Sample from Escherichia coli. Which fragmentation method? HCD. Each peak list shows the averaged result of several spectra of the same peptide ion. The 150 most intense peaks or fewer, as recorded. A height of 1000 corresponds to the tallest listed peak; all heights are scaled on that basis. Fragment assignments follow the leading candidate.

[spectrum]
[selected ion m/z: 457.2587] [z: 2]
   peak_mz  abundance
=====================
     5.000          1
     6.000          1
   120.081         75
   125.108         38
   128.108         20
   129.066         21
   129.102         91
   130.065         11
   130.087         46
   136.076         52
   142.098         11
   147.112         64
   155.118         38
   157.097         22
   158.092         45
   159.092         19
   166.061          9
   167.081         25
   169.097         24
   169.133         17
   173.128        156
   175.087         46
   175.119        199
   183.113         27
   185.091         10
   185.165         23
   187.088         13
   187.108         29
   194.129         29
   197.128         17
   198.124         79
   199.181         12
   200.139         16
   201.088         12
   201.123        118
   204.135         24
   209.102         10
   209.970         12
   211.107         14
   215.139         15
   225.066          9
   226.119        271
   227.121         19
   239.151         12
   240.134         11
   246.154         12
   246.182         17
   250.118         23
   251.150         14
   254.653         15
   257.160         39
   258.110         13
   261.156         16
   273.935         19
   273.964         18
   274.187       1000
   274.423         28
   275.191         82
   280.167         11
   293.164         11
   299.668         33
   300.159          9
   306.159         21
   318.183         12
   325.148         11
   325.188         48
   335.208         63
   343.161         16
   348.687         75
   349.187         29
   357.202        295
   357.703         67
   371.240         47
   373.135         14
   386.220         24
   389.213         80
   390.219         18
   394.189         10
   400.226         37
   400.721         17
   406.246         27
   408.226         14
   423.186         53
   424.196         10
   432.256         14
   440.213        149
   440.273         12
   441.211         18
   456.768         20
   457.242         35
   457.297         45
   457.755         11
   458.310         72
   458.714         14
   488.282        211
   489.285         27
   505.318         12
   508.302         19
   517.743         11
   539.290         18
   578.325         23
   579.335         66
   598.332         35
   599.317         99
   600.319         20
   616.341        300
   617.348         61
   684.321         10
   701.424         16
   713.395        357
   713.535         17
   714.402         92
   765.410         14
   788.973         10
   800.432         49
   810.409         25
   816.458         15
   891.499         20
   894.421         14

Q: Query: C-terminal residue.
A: Arginine [R].

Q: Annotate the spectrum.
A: 175.119 y1; 274.187 y2; 389.213 y3; 488.282 y4; 616.341 y5; 713.395 y6; 357.202 y6^2; 800.432 y7; 400.721 y7^2; 201.123 b2; 158.092 y1-NH3; 257.160 y2-NH3; 598.332 y5-H2O; 599.317 y5-NH3; 299.668 y5-H2O^2; 300.159 y5-NH3^2; 348.687 y6-NH3^2; 183.113 b2-H2O; 280.167 b3-H2O; 408.226 b4-H2O; 173.128 a2; 157.097 internal SP-CO; 167.081 internal SP-H2O; 185.091 internal SP; 198.124 internal PQ-CO; 226.119 internal PQ; 325.188 internal PQV; 343.161 internal QVD; 440.213 internal PQVD; 539.290 internal PQVDV; 227.121 internal PQ isotope; 275.191 y2 isotope; 349.187 y6-NH3^2 isotope; 357.703 y6^2 isotope; 390.219 y3 isotope; 441.211 internal PQVD isotope; 489.285 y4 isotope; 600.319 y5-NH3 isotope; 617.348 y5 isotope; 714.402 y6 isotope

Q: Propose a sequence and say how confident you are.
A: LSPQVDVR - confident

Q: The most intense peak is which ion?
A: The ion observed at m/z 274.187 is y2. It represents the last 2 residues (VR), charge 1+.

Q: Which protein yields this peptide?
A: Multifunctional CCA protein (cca, P06961), residues 242 to 249.